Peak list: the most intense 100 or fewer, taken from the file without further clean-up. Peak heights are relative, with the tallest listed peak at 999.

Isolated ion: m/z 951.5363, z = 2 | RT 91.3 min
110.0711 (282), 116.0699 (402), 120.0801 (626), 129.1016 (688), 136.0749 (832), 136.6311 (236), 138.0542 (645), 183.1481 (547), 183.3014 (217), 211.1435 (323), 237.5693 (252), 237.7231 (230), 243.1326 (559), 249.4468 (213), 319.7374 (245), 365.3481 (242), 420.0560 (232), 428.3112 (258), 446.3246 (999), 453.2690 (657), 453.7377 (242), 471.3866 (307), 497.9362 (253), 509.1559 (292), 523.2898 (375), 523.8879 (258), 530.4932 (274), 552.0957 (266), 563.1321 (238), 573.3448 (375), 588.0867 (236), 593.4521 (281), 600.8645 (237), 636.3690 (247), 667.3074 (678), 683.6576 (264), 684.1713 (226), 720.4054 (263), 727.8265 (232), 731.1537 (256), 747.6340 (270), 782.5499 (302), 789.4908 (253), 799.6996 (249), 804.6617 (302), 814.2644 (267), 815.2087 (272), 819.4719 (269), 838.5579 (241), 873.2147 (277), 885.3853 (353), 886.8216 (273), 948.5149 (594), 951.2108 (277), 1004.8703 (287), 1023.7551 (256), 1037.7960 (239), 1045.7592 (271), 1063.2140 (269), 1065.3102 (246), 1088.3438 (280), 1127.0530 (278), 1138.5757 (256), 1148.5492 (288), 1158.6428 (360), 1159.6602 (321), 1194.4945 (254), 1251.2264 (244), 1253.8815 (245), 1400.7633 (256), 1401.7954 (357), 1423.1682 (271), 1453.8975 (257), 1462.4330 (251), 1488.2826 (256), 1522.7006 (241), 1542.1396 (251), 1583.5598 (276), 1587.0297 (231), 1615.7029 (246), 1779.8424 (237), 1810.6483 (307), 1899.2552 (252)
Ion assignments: [(116.0699, "y1"), (120.0801, "imm(F)"), (211.1435, "y2-H2O"), (523.2898, "b9++"), (573.3448, "b5"), (636.3690, "b11++"), (720.4054, "b6"), (819.4719, "b7"), (948.5149, "b8"), (1158.6428, "b10"), (1400.7633, "b12")]
Assignment: ISKMLFVEPILEVSSLP
Estimated confidence: 0.90
PTMs: none | Molecular formula: C89H148N18O25S | Precursor error: -0.2 ppm | Intensity explained: 15% | Backbone bonds with an ion: 9 of 16 | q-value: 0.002 | Protein match: Plasma protease C1 inhibitor (SERPING1, P05155) | Location: 50-66 | Species: Homo sapiens | Neutral mass: 1901.058 Da | Residues whose order the peaks leave open: I1-L5, V13-L16

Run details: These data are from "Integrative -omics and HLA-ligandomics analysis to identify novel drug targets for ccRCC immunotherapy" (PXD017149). Biological source: Homo sapiens. Experimental condition: material: tumor tissue; clinical group: clear cell renal cell carcinoma; extract: HLA class II peptides (Tü39 and L243 immunoprecipitation). Undigested sample; no protease applied. Instrument used: LTQ Orbitrap. Fragmentation used: HCD.